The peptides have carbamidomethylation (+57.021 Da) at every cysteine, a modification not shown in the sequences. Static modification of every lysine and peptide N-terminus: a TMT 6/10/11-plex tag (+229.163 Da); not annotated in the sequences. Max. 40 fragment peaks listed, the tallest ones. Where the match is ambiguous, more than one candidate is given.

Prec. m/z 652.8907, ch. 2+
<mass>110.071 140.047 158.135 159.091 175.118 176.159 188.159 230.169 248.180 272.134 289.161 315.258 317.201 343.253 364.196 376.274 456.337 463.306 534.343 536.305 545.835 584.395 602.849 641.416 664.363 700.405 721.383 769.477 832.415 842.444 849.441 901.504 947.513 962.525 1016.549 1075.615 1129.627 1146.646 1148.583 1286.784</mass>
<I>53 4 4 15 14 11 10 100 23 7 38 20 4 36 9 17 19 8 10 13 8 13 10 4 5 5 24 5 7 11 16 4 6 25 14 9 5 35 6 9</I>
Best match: LLQGQCK
ID confidence: 99%
Could also be: none
Mods: only the fixed ones
Molecular formula: C51[13C]8H103N13[15N]2O15S
Error: -1.5 ppm
Intensity explained: 48%
Cleavages seen: 6 of 6
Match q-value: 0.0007
Observed mass: 1303.767 Da
Peak identities: 230.169: tag ion; 315.258: a1+; 343.253: b1+; 376.274: y1+; 456.337: b2+; 536.305: y2+; 584.395: b3+; 641.416: b4+; 664.363: y3+; 721.383: y4+; 769.477: b5+; 832.415: y5-NH3+; 849.441: y5+; 962.525: y6+

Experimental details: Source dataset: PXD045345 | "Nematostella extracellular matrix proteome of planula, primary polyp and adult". In terms of species, the sample is from Nematostella vectensis. Sample details: material: decellularized mesoglea (extracellular matrix). Proteolysis was carried out with trypsin. Mass spectrometer used: Q Exactive.